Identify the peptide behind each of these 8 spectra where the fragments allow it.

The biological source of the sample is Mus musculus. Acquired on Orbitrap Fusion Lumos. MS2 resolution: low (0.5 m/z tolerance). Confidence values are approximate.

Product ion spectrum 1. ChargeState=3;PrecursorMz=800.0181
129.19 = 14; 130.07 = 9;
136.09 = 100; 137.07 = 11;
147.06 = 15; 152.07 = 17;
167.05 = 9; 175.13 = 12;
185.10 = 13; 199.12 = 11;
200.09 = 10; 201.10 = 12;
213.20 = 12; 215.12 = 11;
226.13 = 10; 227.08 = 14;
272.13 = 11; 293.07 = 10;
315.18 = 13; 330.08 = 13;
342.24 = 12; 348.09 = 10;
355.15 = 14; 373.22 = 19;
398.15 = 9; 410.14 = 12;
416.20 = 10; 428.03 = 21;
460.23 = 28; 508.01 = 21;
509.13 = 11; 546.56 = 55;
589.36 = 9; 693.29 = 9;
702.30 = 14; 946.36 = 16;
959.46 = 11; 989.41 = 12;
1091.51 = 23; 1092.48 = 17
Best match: unidentified

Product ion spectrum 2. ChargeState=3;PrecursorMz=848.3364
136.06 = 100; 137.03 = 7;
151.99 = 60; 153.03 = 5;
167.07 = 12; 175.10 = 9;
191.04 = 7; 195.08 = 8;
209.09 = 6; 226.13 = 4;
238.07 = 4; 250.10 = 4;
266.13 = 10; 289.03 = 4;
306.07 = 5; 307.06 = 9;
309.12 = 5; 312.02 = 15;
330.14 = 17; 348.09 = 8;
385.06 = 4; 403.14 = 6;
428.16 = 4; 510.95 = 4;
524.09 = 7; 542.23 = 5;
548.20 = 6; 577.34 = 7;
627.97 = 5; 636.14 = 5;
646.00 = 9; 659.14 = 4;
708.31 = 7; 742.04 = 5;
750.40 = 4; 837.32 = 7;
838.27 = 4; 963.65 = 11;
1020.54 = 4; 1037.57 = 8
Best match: none found

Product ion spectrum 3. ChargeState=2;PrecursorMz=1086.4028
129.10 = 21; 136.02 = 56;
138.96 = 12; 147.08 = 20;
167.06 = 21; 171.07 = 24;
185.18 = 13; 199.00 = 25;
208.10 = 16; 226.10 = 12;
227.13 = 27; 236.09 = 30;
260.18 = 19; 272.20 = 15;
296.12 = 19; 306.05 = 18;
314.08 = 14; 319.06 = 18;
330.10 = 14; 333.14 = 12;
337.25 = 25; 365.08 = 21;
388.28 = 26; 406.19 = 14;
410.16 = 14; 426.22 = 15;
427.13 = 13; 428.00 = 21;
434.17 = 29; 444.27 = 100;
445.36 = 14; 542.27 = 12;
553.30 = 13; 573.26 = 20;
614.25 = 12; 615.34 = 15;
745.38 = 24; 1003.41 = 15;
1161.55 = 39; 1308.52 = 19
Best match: ES(+79.97)SS(+79.97)PESFGTEEGDEPSLK [0.40]; or ESS(+79.97)S(+79.97)PESFGTEEGDEPSLK [0.30]; or ESSS(+79.97)PES(+79.97)FGTEEGDEPSLK [0.10]; or ES(+79.97)S(+79.97)SPESFGTEEGDEPSLK [0.10]
Assignments, taking the likeliest candidate:
* 129.10 = y1-H2O
* 147.08 = y1
* 199.00 = b2-H3PO4
* 260.18 = y2
* 330.10 = y3-NH3
* 426.22 = y4-H2O
* 444.27 = y4
* 445.36 = y4 isotope
* 573.26 = y5
* 745.38 = y7
* 1003.41 = y9
* 1161.55 = y11
* 1308.52 = y12

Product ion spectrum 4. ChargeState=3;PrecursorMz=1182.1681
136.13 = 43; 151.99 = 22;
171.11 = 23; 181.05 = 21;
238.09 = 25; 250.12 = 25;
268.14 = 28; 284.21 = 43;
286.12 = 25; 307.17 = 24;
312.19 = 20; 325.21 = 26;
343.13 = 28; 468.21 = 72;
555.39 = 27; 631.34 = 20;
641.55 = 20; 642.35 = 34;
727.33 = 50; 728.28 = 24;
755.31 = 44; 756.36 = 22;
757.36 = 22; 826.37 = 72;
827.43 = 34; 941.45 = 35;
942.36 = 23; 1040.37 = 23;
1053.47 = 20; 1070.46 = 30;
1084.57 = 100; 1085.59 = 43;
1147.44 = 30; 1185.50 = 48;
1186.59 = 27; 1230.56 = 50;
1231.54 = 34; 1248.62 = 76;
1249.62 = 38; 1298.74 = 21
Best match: no peptide assigned

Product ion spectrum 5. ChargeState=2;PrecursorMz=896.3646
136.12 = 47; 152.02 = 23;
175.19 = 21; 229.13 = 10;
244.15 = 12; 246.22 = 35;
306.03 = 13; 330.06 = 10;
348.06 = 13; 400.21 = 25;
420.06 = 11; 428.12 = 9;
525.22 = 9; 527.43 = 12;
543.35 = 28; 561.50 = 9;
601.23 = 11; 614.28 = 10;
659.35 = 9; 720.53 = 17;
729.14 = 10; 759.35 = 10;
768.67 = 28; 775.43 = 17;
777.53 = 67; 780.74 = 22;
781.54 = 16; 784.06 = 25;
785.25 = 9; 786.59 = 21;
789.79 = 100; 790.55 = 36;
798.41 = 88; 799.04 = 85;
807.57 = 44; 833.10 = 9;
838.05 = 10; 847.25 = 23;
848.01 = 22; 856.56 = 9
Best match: not identified

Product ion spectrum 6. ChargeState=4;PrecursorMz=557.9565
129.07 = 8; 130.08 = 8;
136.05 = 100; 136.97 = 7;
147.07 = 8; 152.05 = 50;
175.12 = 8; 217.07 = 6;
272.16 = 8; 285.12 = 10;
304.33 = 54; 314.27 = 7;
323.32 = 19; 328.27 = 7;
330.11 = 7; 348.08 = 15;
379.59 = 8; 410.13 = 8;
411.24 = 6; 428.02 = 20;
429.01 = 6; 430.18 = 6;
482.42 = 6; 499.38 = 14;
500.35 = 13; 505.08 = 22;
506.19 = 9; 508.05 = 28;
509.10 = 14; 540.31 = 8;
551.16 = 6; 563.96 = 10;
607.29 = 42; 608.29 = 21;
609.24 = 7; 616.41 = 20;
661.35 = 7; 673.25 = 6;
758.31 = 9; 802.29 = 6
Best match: no reliable match

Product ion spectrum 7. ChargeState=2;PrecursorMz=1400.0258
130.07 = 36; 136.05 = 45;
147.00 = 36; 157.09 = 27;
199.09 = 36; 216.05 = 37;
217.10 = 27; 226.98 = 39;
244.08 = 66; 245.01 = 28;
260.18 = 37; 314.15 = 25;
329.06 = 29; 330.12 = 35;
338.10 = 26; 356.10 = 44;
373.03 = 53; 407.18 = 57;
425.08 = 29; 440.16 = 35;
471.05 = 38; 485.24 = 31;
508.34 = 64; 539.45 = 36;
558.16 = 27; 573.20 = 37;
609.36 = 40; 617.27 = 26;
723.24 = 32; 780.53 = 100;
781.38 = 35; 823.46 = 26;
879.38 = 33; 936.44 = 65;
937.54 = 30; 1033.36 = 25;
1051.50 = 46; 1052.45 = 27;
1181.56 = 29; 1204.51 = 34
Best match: none found

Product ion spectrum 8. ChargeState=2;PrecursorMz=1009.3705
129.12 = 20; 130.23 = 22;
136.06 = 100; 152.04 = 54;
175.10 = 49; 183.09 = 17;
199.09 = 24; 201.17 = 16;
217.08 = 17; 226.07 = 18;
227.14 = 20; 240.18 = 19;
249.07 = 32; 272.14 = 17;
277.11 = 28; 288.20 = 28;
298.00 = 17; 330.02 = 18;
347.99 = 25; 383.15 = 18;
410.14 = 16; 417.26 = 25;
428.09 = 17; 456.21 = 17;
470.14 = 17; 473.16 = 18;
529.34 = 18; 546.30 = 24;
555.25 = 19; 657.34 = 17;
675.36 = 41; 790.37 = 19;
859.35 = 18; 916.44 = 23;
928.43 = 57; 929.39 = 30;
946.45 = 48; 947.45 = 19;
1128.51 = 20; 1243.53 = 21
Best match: FEQS(+79.97)SDSISS(+79.97)DEEELR [0.40]; or FEQSS(+79.97)DSISS(+79.97)DEEELR [0.25]; or FEQSSDS(+79.97)ISS(+79.97)DEEELR [0.15]; or FEQS(+79.97)SDSIS(+79.97)SDEEELR [0.05]
Assignments, taking the likeliest candidate:
* 175.10 = y1
* 249.07 = a2
* 277.11 = b2
* 288.20 = y2
* 417.26 = y3
* 529.34 = y4-NH3
* 546.30 = y4
* 555.25 = b4-NH3
* 657.34 = y5-H2O
* 675.36 = y5
* 790.37 = y6
* 859.35 = y7-H3PO4
* 946.45 = y8-H3PO4
* 947.45 = y8-H3PO4 isotope